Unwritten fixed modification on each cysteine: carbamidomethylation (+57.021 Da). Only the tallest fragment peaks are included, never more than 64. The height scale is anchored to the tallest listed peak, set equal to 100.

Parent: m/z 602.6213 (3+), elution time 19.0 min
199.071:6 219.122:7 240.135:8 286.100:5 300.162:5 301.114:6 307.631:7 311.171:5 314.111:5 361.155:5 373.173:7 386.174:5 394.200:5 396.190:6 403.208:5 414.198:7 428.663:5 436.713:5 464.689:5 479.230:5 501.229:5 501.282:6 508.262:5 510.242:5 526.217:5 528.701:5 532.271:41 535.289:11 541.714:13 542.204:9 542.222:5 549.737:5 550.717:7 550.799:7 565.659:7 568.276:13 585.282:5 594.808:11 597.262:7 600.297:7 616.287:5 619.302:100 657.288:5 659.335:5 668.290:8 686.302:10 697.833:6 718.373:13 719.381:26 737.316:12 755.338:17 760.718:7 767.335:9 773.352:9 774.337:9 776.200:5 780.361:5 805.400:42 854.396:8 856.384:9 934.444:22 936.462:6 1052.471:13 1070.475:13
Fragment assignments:
mz,ion
532.271,y6
619.302,y7 +S
718.373,y8 +V
805.400,y9 +S
403.208,y9²⁺
934.444,y10 +E
414.198,b5
686.302,b9
773.352,b10 +S
394.200,y9-H2O²⁺
508.262,y11-H2O²⁺
396.190,b5-H2O
597.262,b8-H2O
668.290,b9-H2O
755.338,b10-H2O
854.396,b11-H2O
1070.475,b13-H2O
Assignment: AAAAEGGSASVESVSGADAAK
Estimated probability: 0.90
Mods: none
Elemental formula: C72H120N22O32
Monoisotopic mass: 1804.8439 Da
Backbone bonds with an ion: 8 of 20
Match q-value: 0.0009
From protein: Electron transfer flavoprotein subunit alpha (CCNA_00763, A0A0H3C7R1)
Organism: Caulobacter vibrioides
Precursor neutral mass: 1804.842 Da
Termini: one end was not made by the enzyme

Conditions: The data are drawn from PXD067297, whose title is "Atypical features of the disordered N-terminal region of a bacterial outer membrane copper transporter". Species sampled: Caulobacter vibrioides NA1000. The sample: strain: NA1000; medium: PYE. The peptides result from digestion with trypsin. Run on timsTOF Pro.